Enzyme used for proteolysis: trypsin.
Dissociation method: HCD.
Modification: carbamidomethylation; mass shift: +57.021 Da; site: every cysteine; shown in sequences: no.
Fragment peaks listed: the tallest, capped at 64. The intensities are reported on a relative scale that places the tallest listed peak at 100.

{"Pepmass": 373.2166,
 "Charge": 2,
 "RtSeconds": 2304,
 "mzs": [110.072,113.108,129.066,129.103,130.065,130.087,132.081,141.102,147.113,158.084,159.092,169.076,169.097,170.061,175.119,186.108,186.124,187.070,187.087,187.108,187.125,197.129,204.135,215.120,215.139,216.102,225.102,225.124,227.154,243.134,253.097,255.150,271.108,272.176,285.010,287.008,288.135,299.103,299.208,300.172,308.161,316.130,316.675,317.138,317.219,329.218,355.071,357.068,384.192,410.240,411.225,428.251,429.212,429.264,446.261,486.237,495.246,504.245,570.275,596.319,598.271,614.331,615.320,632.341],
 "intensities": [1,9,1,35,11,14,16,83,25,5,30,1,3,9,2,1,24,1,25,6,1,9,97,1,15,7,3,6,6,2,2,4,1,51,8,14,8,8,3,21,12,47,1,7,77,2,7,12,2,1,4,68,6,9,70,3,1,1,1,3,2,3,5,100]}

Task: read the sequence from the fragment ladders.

Neutral precursor mass: 744.419 Da, from m/z 373.2166 at charge 2+.

y series, C-terminal residue first, counted from water plus a proton (19.018):
y1 147.113: +128.095 = K
y2 204.135: +57.022 = G
y3 317.219: +113.084 = L/I
y4 446.261: +129.042 = E
y5 632.341: +186.080 = W
The gap from the last y ion to the whole peptide (MH+) is 113.08, which corresponds to L/I

b ions read from the N-terminal end; the starting point is a proton (1.007):
b2 300.172: +299.165 = a gap that may be L/I + W (this step gives no order)
b3 429.212: +129.040 = E
Difference between MH+ less water and the last b ion: 298.20 = an open gap

LWEIGK, calculated mass 744.417 Da, is the peptide that was matched. The masses do not tell L from I, so that choice is not read from the ladders.

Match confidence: secure, 98%
Peak annotations: y1 147.113 | y2 204.135 | y3 317.219 | y4 446.261 | y5 632.341 | y5++ 316.675 | b2 300.172 | b3 429.212 | y1-H2O 129.103 | y1-NH3 130.087 | y2-H2O 186.124 | y2-NH3 187.108 | y3-H2O 299.208 | y4-H2O 428.251 | y4-NH3++ 215.120 | y5-H2O 614.331 | y5-NH3 615.320 | y5-NH3++ 308.161 | a2 272.176 | internal EI-CO 215.139 | internal EI-H2O 225.124 | internal EI 243.134 | internal WE-CO 288.135 | internal WE 316.130 | internal WEIG 486.237 | Imm-W 159.092